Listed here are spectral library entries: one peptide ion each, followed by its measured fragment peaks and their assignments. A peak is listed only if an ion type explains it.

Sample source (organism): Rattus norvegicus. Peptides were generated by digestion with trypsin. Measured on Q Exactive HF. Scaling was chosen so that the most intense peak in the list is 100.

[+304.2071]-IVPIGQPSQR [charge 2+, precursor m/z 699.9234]
#1 158.092 | 1 (y1-NH3)
#2 175.119 | 7 (y1)
#3 286.151 | 1 (y2-NH3)
#4 295.140 | 1 (int QPS-H2O)
#5 305.214 | 8 (tag ion)
#6 313.150 | 1 (int QPS)
#7 390.303 | 9 (a1)
#8 396.224 | 3 (int PIGQ)
#9 418.298 | 25 (b1)
#10 470.236 | 9 (y4-NH3)
#11 487.262 | 5 (y4)
#12 489.372 | 2 (a2)
#13 517.367 | 21 (b2)
#14 672.342 | 5 (y6)
#15 690.918 | 1 (p-H2O++)
#16 727.504 | 4 (b4)
#17 784.525 | 3 (b5)
#18 785.427 | 2 (y7)
#19 864.470 | 1 (y8-H2O)
#20 865.452 | 6 (y8-NH3)
#21 882.479 | 39 (y8)
#22 884.588 | 1 (a6)
#23 912.583 | 6 (b6)
#24 964.520 | 2 (y9-NH3)
#25 981.547 | 23 (y9)
#26 1398.838 | 100 (p)
Match confidence: 99%

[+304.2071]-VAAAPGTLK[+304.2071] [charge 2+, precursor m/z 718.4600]
#1 305.214 | 47 (tag ion)
#2 376.288 | 24 (a1)
#3 404.283 | 61 (b1)
#4 451.320 | 63 (y1)
#5 475.320 | 45 (b2)
#6 518.363 | 8 (a3)
#7 546.358 | 76 (b3)
#8 564.404 | 15 (y2)
#9 589.401 | 9 (a4)
#10 617.395 | 100 (b4)
#11 665.452 | 8 (y3)
#12 722.474 | 12 (y4)
#13 801.518 | 10 (y5-H2O)
#14 819.526 | 84 (y5)
#15 890.563 | 19 (y6)
#16 961.601 | 6 (y7)
#17 1032.638 | 38 (y8)
Match confidence: 99%

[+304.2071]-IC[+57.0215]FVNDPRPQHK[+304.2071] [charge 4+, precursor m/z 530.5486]
#1 110.071 | 7 (imm H)
#2 120.081 | 36 (imm F)
#3 254.161 | 5 (int PR)
#4 305.214 | 5 (tag ion)
#5 390.304 | 5 (a1)
#6 418.298 | 24 (b1)
#7 451.320 | 7 (y1)
#8 479.272 | 4 (int PRPQ)
#9 550.334 | 3 (a2)
#10 578.329 | 33 (b2)
#11 588.379 | 5 (y2)
#12 616.332 | 3 (int PRPQH)
#13 725.397 | 19 (b3)
#14 813.490 | 8 (y4)
#15 824.466 | 2 (b4)
#16 938.513 | 2 (b5)
#17 1049.618 | 7 (y6-NH3)
#18 1053.536 | 4 (b6)
#19 1066.644 | 100 (y6)
#20 1278.687 | 1 (y8-NH3)
#21 1295.714 | 7 (y8)
#22 1306.683 | 3 (b8)
#23 1541.851 | 2 (y10)
Match confidence: 99%

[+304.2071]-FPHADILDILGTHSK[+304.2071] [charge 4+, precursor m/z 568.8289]
#1 110.071 | 100 (imm H)
#2 120.081 | 34 (imm F)
#3 201.123 | 10 (int DI-CO)
#4 207.124 | 5 (int PH-CO)
#5 229.118 | 8 (int DI)
#6 235.119 | 9 (int PH)
#7 300.155 | 5 (int ADI)
#8 305.214 | 19 (tag ion)
#9 329.204 | 7 (y3-H2O++)
#10 338.209 | 10 (y3++)
#11 342.201 | 10 (int DIL)
#12 421.183 | 7 (int PHAD)
#13 424.288 | 9 (a1)
#14 451.320 | 35 (y1)
#15 452.283 | 92 (b1)
#16 457.229 | 7 (int DILD)
#17 473.785 | 4 (y6++)
#18 538.352 | 43 (y2)
#19 549.337 | 41 (b2)
#20 657.398 | 4 (y3-H2O)
#21 658.400 | 19 (a3)
#22 675.411 | 15 (y3)
#23 686.394 | 34 (b3)
#24 757.433 | 11 (b4)
#25 776.460 | 5 (y4)
#26 833.480 | 21 (y5)
#27 872.459 | 89 (b5)
#28 946.565 | 7 (y6)
#29 957.548 | 14 (a6)
#30 985.542 | 18 (b6)
#31 1059.649 | 4 (y7)
#32 1098.617 | 10 (b7)
#33 1213.654 | 79 (b8)
#34 1287.760 | 4 (y9)
#35 1326.739 | 4 (b9)
Match confidence: 99%